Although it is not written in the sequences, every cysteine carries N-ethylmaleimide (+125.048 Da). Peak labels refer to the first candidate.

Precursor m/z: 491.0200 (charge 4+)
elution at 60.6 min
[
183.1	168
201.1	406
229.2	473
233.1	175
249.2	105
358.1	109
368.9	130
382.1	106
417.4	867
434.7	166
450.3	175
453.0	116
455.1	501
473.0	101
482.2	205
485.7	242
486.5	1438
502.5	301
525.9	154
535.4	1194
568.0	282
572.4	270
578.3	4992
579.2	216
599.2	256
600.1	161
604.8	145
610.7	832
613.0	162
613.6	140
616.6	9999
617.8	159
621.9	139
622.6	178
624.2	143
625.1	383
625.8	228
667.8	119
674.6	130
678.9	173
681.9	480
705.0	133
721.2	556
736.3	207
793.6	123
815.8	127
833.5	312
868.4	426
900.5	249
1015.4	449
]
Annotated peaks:
- b2, 229.2
- y8(2+), 417.4
- y14(3+), 502.5
- y15(3+), 535.4
- y16(3+), 578.3
- y6, 599.2
- y17-18(3+), 610.7
- y17(3+), 616.6
- b12(2+), 681.9
- y7, 736.3
- y8, 833.5
Interpretation: LDEVRPTVAFPHLPGNAK - almost certain, 99%
Modified residues: none | Theoretical neutral mass: 1960.0530 Da | Mass error: -1.1 ppm | Share of listed intensity explained: 68%

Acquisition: Proteins were cut into peptides with trypsin. Recorded with HCD fragmentation (instrument: Orbitrap Fusion Lumos). Fragment m/z values are accurate only to about 0.5.